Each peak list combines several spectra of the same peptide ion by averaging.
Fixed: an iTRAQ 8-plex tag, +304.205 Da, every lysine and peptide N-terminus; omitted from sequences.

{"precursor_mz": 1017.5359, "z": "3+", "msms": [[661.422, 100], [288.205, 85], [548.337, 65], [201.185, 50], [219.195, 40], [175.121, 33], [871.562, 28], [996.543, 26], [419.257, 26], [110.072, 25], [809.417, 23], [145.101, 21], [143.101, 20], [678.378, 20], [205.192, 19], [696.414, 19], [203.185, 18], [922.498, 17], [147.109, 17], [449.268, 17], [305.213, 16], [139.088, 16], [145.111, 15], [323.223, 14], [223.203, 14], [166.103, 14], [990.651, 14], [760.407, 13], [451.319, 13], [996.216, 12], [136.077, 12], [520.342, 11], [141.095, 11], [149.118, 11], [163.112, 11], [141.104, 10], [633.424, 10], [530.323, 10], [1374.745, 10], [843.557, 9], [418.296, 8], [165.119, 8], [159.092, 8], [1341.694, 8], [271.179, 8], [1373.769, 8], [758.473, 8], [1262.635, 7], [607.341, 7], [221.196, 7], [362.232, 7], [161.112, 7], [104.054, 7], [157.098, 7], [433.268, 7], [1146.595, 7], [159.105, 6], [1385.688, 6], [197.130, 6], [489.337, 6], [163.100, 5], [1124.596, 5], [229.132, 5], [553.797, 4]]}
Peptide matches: {"NSTAMLTTFNEVNMKPIM(+15.99)DLR": "fairly high", "NSTAMLTTFNEVNM(+15.99)KPIMDLR": "very low"}
PTMs: oxidation on M18; Elemental formula: C117[13C]14H220N34[15N]2O40S3; Explained intensity: 30%; From protein: Dihydrolipoyllysine-residue succinyltransferase component of 2-oxoglutarate dehydrogenase complex (sucB, P0AFG6); Position in protein: 197-217
Peak labels (first sequence):
175.121	y1
288.205	y2
760.407	y6
419.257	b1
607.341	b3
678.378	b4
809.417	b5
922.498	b6
1124.596	b8
1385.688	b10
271.179	y2-NH3
696.414	y6-CH4SO
996.216	parent-CH4SO+++
104.054	imm M
305.213	whole tag
996.543	parent-CH4SO+++ 13C

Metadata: The biological material was derived from Escherichia coli. Fragmentation was done with HCD.